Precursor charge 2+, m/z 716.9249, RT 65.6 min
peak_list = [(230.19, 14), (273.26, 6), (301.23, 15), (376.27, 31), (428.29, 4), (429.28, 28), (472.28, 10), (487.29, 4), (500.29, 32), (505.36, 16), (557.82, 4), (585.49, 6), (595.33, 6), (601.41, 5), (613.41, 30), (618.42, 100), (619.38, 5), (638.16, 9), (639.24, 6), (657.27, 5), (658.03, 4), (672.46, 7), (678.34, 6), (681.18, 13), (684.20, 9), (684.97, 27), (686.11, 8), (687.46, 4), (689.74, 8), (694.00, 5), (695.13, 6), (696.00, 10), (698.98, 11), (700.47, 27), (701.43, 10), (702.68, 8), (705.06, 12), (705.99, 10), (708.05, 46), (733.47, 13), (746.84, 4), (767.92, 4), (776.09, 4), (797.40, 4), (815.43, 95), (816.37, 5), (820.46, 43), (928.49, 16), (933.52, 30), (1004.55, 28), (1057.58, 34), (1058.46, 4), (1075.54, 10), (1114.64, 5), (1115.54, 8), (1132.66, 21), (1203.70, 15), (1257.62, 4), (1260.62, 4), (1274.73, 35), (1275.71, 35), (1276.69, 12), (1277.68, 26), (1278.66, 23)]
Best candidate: (tmt)-AQALSDIEK(tmt) [99%]
Mods: a TMT 6/10/11-plex tag on the N-terminus and a TMT 6/10/11-plex tag on K9
Chemical formula: C57[13C]8H111N13[15N]2O20
Calculated monoisotopic mass: 1431.8339 Da
Error: +0.9 ppm
Share of listed intensity explained: 66%
Protein's organism: Homo sapiens
Order taken from the database: none
Peak identities: 273.26 -> a1; 301.23 -> b1; 376.27 -> y1; 429.28 -> b2; 472.28 -> a3; 487.29 -> y2-H2O; 500.29 -> b3; 505.36 -> y2; 557.82 -> y8-H2O++; 585.49 -> a4; 595.33 -> b4-H2O; 601.41 -> y3-NH3; 613.41 -> b4; 618.42 -> y3; 619.38 -> y3 iso1; 672.46 -> a5; 700.47 -> b5; 701.43 -> b5 iso1; 708.05 -> parent-H2O++; 733.47 -> y4; 797.40 -> b6-H2O; 815.43 -> b6; 816.37 -> b6 iso1; 820.46 -> y5; 928.49 -> b7; 933.52 -> y6; 1004.55 -> y7; 1057.58 -> b8; 1058.46 -> b8 iso1; 1114.64 -> y8-H2O; 1115.54 -> y8-NH3; 1132.66 -> y8

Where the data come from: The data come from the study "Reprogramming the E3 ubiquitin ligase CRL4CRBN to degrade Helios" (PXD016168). The sample derives from Homo sapiens. The study develops small-molecule molecular glues that reprogram the CRL4-CRBN E3 ligase to degrade the Treg transcription factor Helios. Global proteomics in Jurkat cells treated with DMSO (triplicate) or 1 µM of compound ALV1 or ALV2 for 4 hours assesses degradation selectivity, with all conditions multiplexed in one TMT 11-plex pool analysed as 24 fractions. Recorded for this sample: run type: fraction series; strain: Jurkat; material: cells; health: T-cell acute lymphoblastic leukemia cell line; time: 4 hours; tmt channels: vehicle (DMSO) x3, ALV1 1 µM, ALV2 1 µM; fraction: 2. Peptides were produced with trypsin as the protease. Instrument used: Orbitrap Fusion Lumos. Fragmentation used: CID. MS2 resolution: low (0.5 m/z tolerance).